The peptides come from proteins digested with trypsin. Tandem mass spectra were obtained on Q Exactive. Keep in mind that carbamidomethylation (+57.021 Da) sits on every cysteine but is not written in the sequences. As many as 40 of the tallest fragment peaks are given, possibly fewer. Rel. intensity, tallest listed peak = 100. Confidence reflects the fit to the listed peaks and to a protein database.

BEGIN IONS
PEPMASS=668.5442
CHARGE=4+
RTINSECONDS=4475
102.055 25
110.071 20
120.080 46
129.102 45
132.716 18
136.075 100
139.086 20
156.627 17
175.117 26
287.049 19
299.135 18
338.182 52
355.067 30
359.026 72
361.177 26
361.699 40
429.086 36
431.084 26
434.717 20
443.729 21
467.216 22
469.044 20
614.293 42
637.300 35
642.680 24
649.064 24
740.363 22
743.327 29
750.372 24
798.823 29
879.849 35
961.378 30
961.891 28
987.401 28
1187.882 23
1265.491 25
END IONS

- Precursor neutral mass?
  Taking the proton mass 1.00728 off the m/z and then multiplying by 4 gives 2670.148 Da.

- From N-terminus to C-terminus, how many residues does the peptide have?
  19 residues long.

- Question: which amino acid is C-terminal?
  Arginine (R)

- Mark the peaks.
  102.055 = a1; 110.071 = imm. H; 120.080 = imm. F; 136.075 = imm. Y; 175.117 = y1; 299.135 = y4-NH3++; 338.182 = y2; 467.216 = y3; 614.293 = y4; 637.300 = b4; 743.327 = y5; 750.372 = b5; 879.849 = y13++; 961.378 = y14++; 987.401 = y7; 1265.491 = y9

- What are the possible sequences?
  (+42.01)-SHK(+114.04)QIYYSDKYDDEEFEYR
P(correct): 99%

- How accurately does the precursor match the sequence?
  The m/z should be 668.5450 in theory, so the error is -1.3 ppm.